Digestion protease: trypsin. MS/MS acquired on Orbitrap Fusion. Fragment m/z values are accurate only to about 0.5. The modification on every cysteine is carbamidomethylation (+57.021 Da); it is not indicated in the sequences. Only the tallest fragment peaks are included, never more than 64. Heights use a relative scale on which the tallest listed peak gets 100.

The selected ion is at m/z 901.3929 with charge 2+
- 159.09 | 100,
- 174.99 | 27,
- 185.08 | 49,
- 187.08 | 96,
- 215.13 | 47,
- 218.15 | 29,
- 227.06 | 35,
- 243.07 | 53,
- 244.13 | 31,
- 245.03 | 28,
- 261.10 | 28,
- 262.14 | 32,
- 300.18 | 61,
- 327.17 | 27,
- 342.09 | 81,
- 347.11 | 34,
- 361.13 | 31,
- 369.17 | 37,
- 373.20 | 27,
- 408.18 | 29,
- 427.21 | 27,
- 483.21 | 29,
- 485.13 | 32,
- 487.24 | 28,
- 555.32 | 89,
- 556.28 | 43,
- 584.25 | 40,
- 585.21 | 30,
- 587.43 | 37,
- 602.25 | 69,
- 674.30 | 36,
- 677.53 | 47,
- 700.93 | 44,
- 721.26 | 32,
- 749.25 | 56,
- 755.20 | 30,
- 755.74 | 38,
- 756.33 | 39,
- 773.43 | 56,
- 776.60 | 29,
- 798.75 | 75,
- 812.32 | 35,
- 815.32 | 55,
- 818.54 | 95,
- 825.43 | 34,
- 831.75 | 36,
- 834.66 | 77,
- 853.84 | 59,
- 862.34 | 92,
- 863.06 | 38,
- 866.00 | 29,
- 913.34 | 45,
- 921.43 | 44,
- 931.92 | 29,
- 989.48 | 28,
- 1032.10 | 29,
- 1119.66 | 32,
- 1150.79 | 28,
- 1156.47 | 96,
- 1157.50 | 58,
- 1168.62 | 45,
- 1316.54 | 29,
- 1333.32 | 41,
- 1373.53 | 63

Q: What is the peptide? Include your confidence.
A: SVLEGCPEDMEFFNK
Certainty: firm, 99%

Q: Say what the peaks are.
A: 159.09 is a2 | 187.08 is b2 | 261.10 is y2 | 300.18 is b3 | 408.18 is y3 | 555.32 is y4 | 556.28 is y4 M+1 | 815.32 is y6 | 1156.47 is y9 | 1157.50 is y9 M+1 | 1316.54 is y10 | 1373.53 is y11

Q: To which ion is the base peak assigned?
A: m/z 159.09: a2, the first 2 residues (SV), charge 1+, minus CO.

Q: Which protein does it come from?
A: Asparagine--tRNA ligase (asnS, Q112U9), residues 273 to 287.